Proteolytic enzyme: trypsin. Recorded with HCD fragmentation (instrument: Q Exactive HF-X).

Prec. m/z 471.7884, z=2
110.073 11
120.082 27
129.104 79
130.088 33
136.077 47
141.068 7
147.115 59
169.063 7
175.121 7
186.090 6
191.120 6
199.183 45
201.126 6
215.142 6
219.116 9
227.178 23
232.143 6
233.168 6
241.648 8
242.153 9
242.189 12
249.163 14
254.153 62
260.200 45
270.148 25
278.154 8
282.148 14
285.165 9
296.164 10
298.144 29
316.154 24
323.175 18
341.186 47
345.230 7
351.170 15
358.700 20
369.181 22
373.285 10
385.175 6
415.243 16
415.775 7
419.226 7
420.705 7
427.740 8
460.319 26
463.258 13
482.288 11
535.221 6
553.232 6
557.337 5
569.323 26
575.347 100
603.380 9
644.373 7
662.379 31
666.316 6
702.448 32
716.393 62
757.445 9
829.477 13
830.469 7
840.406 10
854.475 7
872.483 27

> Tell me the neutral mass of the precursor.
941.562 Da, from (m/z − 1.00728) × 2.

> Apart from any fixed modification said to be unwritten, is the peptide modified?
No, none.

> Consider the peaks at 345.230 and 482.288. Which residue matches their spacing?
The gap amounts to 137.058; the matching residue is histidine (H) at residue mass 137.059.

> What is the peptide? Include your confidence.
  ILFSHLGR, confident, 99%

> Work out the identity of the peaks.
110.073 (Imm-H), 120.082 (Imm-F), 175.121 (y1), 199.183 (a2), 227.178 (b2), 232.143 (y2), 241.648 (y4++), 285.165 (y5++), 345.230 (y3), 358.700 (y6++), 415.243 (y7++), 482.288 (y4), 569.323 (y5), 716.393 (y6), 829.477 (y7)

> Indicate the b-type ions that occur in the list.
b2.